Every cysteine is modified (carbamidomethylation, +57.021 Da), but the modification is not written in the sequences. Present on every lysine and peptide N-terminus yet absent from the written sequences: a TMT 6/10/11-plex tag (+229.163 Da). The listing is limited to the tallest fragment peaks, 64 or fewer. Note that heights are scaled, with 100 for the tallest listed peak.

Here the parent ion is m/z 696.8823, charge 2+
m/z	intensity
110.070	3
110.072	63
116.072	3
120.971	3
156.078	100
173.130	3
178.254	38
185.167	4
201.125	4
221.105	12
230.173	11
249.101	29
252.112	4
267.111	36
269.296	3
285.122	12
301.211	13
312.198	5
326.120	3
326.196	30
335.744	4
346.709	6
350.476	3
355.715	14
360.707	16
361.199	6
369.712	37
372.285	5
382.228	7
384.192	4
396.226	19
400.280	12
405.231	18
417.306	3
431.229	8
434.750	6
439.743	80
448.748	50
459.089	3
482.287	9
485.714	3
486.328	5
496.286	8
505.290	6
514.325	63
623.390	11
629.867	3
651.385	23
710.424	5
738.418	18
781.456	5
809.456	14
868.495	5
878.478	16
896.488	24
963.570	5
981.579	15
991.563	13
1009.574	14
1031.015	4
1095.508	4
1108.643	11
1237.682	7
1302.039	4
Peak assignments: y1 +H at 156.08; y2 +E at 285.12; y3 +V at 384.19; b1 +A at 301.21; b2 +V at 400.28; b3 +N at 514.33; b4 +H at 651.39; b5 +S at 738.42; b5(2+) at 369.71; b6 +A at 809.46; b6(2+) at 405.23; b7 +S at 896.49; b7(2+) at 448.75; b8 +L at 1009.57; b8(2+) at 505.29; b9 +V at 1108.64; b10 +E at 1237.68; y2-H2O at 267.11; b5-H2O(2+) at 360.71; b5-NH3(2+) at 361.20; b6-H2O(2+) at 396.23; b7-H2O at 878.48; b7-H2O(2+) at 439.74; b8-H2O at 991.56; b8-H2O(2+) at 496.29; a2 at 372.29; a3 at 486.33; a4 at 623.39; a5 at 710.42; a6 at 781.46; a7 at 868.50; a8 at 981.58; int. SL-CO at 173.13; int. SL at 201.13; int. NH at 252.11; H immonium at 110.07; whole tag at 230.17
Possible sequences:
1. AVNHSASLVEH (0.99)
PTMs: only the fixed ones; Molecular formula: C57[13C]4H98N17[15N]O19; Matched intensity: 78%; Cleavages seen: 10 of 10; Measured neutral mass: 1391.750 Da; Order not fixed by the main ion series: none

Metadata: The sample was taken from Desulfitobacterium hafniense DCB-2. Recorded for this sample: strain: DCB-2; material: cells; extract: OFF-Gel peptide fraction; fraction: 08. Digestion: trypsin. Tandem mass spectra were obtained on Orbitrap Fusion Lumos by means of HCD fragmentation.